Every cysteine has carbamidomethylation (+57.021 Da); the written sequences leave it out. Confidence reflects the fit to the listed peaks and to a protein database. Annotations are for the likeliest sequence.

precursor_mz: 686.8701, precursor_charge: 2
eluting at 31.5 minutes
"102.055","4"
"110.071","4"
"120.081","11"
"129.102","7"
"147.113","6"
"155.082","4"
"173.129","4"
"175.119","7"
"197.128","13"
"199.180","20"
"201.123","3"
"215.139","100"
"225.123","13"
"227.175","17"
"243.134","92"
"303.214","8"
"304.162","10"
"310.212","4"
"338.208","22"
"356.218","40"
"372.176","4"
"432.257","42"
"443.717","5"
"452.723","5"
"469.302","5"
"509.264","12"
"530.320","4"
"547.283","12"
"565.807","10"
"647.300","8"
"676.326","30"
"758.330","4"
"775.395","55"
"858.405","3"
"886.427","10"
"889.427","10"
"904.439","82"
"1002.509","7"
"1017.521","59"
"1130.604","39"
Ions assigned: 102.055: a1, 129.102: y1-H2O, 147.113: y1, 199.180: IL-CO internal, 215.139: a2, 225.123: b2-H2O, 227.175: IL internal, 243.134: b2, 303.214: y2, 338.208: b3-H2O, 356.218: b3, 432.257: y3, 443.717: y7-H2O 2+, 452.723: y7 2+, 469.302: b4, 509.264: y8 2+, 547.283: y4, 565.807: y9 2+, 676.326: y5, 775.395: y6, 886.427: y7-H2O, 904.439: y7, 1017.521: y8, 1130.604: y9
Ranking:
- EILLQ(deam)VEDERK | 0.99
Mods: deamidation on Q5
Calculated monoisotopic mass: 1371.7246 Da
Error: +0.8 ppm
Backbone bonds with an ion: 9 of 10
From protein: Myosin-11 (MYH11, P35749)
Measured neutral mass: 1371.726 Da

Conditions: Sample species: Homo sapiens. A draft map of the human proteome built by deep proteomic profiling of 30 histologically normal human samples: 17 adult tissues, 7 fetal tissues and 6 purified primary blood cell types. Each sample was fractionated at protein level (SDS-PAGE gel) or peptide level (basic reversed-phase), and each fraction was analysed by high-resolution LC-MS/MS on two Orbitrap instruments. The sample: clinical group: histologically normal; time: adult; material: esophagus; extract: basic reversed-phase peptide fractionation; method: basic reversed-phase fractionation, LTQ Orbitrap Velos; fraction: 09. Peptides were generated by digestion with trypsin. The experiment used HCD for fragmentation.